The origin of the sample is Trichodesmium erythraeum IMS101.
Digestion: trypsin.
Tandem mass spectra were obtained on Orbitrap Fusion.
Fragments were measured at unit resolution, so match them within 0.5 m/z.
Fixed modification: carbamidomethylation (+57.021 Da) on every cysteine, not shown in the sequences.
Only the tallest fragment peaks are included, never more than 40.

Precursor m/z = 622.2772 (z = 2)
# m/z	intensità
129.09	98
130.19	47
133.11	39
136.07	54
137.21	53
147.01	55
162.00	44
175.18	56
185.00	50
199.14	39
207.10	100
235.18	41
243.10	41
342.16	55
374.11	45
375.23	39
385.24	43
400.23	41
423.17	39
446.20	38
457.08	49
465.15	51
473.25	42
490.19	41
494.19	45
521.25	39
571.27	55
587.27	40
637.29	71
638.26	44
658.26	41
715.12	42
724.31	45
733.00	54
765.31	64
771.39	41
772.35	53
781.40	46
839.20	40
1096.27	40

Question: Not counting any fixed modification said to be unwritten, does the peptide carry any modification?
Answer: None to report.

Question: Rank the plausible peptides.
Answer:
* FSDEQFDDIK (0.99)

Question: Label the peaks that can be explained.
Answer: {"y1": 147.01, "y4": 490.19, "y5": 637.29, "y6": 765.31, "y9": 1096.27, "b2": 235.18, "y1-H2O": 129.09, "a2": 207.10}

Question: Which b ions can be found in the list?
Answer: b2.